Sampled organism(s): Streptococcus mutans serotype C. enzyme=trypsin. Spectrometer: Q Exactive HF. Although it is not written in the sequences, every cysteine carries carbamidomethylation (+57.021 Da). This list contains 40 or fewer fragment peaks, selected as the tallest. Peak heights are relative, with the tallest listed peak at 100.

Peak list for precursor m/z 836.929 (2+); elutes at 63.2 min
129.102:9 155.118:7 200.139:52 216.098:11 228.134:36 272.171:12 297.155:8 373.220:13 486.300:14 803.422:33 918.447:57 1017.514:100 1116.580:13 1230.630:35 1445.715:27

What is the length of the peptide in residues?
It has 15 residues.

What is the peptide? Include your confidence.
1. NLSQNVVDTTDLTPR (99%)

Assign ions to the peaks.
* 1017.51 = y9
* 918.45 = y8
* 200.14 = a2
* 228.13 = b2
* 1230.63 = y11
* 803.42 = y7
* 1445.72 = y13
* 486.30 = y4
* 1116.58 = y10
* 373.22 = y3
* 272.17 = y2
* 216.10 = internal-SQ
* 297.16 = b3-H2O

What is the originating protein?
Nucleotide-binding protein SMU_1306c (SMU_1306c, Q8DTM7), residues 135 to 149.

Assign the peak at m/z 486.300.
m/z 486.300 is due to y4, that is, the last 4 residues (LTPR), charge 1+.